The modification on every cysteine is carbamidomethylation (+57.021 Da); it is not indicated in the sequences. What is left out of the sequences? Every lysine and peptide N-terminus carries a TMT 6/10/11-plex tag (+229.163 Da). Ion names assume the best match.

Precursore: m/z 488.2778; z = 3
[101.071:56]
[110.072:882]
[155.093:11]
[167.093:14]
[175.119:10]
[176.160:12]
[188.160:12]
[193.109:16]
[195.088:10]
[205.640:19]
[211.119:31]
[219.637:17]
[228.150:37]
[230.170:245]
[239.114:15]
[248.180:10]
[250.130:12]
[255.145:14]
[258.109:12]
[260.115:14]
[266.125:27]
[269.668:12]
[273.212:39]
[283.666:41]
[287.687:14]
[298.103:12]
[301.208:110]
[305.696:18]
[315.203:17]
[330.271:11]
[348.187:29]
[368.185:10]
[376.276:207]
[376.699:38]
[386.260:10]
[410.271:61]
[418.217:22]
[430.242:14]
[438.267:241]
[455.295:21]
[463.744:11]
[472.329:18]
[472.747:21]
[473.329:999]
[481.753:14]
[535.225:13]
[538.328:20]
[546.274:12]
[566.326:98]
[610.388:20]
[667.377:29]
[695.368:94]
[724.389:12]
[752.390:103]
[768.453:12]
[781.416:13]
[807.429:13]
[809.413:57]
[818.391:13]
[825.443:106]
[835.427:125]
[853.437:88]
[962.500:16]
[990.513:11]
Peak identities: {"101.071": "imm Q", "110.072": "imm H", "211.119": "internal TH-CO", "219.637": "b2^2", "230.170": "cleaved tag", "239.114": "internal TH", "258.109": "internal QE", "266.125": "internal HQ", "273.212": "a1", "283.666": "b3^2", "301.208": "b1", "305.696": "y3^2", "348.187": "b4^2", "368.185": "b5-NH3^2", "376.276": "y1", "376.699": "b5^2", "410.271": "a2", "418.217": "b6-H2O^2", "438.267": "b2", "473.329": "y2", "538.328": "a3", "566.326": "b3", "610.388": "y3", "667.377": "a4", "695.368": "b4", "724.389": "a5", "752.390": "b5", "768.453": "y5", "825.443": "a6", "835.427": "b6-H2O", "853.437": "b6"}
Likeliest peptide: AHQEGTHPK
Conf.: 99%
Also possible: nothing close
Modifications: only the fixed ones; Elemental formula: C58[13C]8H105N17[15N]2O18; Precursor mass error: +1.5 ppm; Matched intensity: 88%; Termini: one end was not made by the enzyme

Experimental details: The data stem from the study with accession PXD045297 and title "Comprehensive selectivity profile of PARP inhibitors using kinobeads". Sample organism: Homo sapiens. The sample: material: lysate mix of HEK293, K-562, HepG2 cells and placenta; method: kinobeads pull-down, TMT labelled. The proteins were cleaved with trypsin.